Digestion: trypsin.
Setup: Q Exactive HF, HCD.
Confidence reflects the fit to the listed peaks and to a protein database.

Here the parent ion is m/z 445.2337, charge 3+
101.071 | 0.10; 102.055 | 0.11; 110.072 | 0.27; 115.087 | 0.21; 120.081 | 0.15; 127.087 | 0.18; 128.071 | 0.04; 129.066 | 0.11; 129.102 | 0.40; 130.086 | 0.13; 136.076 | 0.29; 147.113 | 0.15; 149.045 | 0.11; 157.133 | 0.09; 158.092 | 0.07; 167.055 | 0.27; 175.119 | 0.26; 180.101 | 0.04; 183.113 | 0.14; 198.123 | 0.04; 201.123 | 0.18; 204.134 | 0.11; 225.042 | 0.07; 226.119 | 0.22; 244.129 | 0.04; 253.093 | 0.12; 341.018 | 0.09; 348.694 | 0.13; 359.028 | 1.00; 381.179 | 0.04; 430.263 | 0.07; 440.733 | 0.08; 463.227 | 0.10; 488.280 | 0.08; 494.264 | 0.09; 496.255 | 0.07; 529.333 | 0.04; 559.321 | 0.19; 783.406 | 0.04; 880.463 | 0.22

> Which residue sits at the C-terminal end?
R, arginine.

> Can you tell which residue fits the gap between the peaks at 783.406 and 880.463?
Difference 97.057, in line with proline (P) (residue mass 97.053).

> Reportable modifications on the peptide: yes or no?
No reportable modification.

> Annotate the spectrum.
- 101.071: imm. Q
- 102.055: imm. E
- 110.072: imm. H
- 158.092: y1-17
- 175.119: y1
- 201.123: a2
- 348.694: y6(2+)
- 440.733: y8(2+)
- 488.280: y4
- 496.255: y9-17(2+)
- 559.321: y5
- 783.406: y7
- 880.463: y8

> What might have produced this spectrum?
LDPQPSHAELAR (confidence 99%)

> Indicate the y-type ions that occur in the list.
y1, y4, y5, y6, y7 and y8.

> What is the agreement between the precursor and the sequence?
The calculated value is m/z 445.2335, and the resulting error is +0.5 ppm.

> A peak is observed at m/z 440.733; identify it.
At m/z 440.733: y8(2+), corresponding to the last 8 residues (PSHAELAR), charge 2+.

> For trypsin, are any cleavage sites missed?
Zero missed sites.